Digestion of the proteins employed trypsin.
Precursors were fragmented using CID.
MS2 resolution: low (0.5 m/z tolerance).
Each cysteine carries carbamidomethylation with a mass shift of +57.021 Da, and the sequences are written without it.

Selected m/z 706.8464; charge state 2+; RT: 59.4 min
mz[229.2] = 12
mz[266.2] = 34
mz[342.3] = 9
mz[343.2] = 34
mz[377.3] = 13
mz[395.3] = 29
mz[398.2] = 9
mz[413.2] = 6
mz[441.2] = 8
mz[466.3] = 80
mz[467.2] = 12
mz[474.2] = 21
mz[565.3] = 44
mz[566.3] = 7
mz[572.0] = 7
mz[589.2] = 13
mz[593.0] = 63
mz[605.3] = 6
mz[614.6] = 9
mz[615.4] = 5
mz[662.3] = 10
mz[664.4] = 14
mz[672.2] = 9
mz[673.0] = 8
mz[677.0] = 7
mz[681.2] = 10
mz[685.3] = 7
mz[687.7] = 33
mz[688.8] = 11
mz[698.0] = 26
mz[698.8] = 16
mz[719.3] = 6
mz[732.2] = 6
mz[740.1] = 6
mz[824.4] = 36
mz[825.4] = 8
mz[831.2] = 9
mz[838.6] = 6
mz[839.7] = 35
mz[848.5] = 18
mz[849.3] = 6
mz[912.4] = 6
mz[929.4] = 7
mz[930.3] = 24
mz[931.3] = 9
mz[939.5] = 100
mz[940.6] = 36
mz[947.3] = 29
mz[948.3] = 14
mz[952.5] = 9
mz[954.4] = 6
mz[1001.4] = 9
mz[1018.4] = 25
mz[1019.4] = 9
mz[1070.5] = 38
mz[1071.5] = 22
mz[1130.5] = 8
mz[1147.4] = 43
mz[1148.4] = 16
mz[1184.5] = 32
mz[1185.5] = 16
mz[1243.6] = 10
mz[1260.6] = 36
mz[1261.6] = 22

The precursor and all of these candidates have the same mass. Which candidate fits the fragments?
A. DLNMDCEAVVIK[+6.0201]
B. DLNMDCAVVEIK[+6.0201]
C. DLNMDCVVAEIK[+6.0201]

C - DLNMDCVVAEIK[+6.0201].

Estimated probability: 0.99
Annotation: 229.2 b2; 266.2 y2; 343.2 b3; 395.3 y3; 413.2 y7^2; 466.3 y4; 467.2 y4+i; 474.2 b4; 565.3 y5; 566.3 y5+i; 572.0 b5-NH3; 589.2 b5; 593.0 y10^2; 664.4 y6; 698.0 prec-H2O^2; 732.2 b6-NH3; 824.4 y7; 825.4 y7+i; 831.2 b7-NH3; 929.4 b8-H2O; 930.3 b8-NH3; 931.3 b8-NH3+i; 939.5 y8; 940.6 y8+i; 947.3 b8; 948.3 b8+i; 1001.4 b9-NH3; 1018.4 b9; 1019.4 b9+i; 1070.5 y9; 1071.5 y9+i; 1130.5 b10-NH3; 1147.4 b10; 1148.4 b10+i; 1184.5 y10; 1185.5 y10+i; 1243.6 b11-NH3; 1260.6 b11; 1261.6 b11+i